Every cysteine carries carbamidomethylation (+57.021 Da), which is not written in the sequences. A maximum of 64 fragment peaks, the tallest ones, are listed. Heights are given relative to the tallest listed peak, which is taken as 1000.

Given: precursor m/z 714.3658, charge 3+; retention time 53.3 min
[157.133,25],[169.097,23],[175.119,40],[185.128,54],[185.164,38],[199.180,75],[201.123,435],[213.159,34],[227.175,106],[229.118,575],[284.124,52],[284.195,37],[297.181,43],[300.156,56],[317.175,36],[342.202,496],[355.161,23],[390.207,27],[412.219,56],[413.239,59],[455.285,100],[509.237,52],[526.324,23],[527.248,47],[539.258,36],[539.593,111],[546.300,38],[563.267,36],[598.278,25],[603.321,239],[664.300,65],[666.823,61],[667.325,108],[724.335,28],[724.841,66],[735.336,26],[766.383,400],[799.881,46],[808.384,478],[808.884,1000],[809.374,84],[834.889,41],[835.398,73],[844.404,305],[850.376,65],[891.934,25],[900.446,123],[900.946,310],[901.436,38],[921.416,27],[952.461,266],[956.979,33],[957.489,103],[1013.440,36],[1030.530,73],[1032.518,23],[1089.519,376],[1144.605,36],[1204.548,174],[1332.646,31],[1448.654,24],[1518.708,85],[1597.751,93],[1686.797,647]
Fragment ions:
175.119: y(1)+
390.207: y(3)+
546.300: y(5)+
603.321: y(6)+
766.383: y(7)+
952.461: y(8)+
1089.519: y(9)+
1204.548: y(10)+
1332.646: y(11)+
666.823: y(11)++
724.335: y(12)++
1518.708: y(13)+
808.384: y(14)++
1686.797: y(15)+
900.446: y(16)++
956.979: y(17)++
229.118: b(2)+
342.202: b(3)+
455.285: b(4)+
526.324: b(5)+
1597.751: y(14)-H2O+
834.889: y(15)-H2O++
835.398: y(15)-NH3++
891.934: y(16)-NH3++
201.123: a(2)+
157.133: internal LA-CO
169.097: internal AP
185.128: internal LA
199.180: internal LL-CO
227.175: internal LL
284.124: internal PAD
355.161: internal APAD
412.219: internal PADK
527.248: internal PADKD
664.300: internal PADKDH
Top candidate: DLLLAPADKDHWYGGVQSR (0.99)
Chemical formula: C96H145N27O29
Precursor error: +2.5 ppm
Explained intensity: 65%
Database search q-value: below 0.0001
Protein match: Peptidase A1 domain-containing protein (SMACR_07843, A0A8S8ZLD4)
Order not fixed by the main ion series: D1-L2, G15-V16, Q17-S18

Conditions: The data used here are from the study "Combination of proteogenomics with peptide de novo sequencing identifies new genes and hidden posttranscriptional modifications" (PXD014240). In terms of species, the sample is from Sordaria macrospora. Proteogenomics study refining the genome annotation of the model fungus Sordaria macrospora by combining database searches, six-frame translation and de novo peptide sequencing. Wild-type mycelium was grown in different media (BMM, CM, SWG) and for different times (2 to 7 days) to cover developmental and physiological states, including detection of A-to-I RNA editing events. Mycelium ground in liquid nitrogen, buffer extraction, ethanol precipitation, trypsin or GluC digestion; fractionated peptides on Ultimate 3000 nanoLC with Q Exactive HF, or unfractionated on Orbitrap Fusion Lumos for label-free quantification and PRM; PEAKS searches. Experimental condition: strain: R19027 (wild type); genotype: wild type; genome: PRJNA391581; material: mycelium; time: 7 days; medium: BMM liquid medium; method: trypsin digestion, pH 8. The proteins were cleaved with trypsin.